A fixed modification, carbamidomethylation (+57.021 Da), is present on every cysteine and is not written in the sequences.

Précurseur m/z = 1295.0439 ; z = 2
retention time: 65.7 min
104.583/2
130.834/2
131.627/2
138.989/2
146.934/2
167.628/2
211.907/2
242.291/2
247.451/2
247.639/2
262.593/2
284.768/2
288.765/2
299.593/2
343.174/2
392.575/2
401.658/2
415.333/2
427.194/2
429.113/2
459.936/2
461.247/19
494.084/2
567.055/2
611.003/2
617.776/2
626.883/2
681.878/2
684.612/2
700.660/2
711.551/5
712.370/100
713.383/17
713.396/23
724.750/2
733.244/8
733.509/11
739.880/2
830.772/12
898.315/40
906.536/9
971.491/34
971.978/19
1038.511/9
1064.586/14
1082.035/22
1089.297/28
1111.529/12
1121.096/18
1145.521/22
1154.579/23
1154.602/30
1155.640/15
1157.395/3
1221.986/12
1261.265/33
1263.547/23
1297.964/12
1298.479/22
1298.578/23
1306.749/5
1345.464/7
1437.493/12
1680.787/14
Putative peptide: M(ox)TEEFDEDSGDYPLTMPGPQWK
Probability correct: 60%
Could also be: another sequence or form, probability 40%
Annotated peaks: 461.247 y3, 712.370 y6, 1154.602 y10, 898.315 b7, 1157.395 b10

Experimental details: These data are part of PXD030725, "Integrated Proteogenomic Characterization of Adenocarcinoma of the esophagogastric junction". Sample source (organism): Homo sapiens. Recorded for this sample: material: esophagogastric junction tissue. Protease: trypsin. Instrument: autoflex.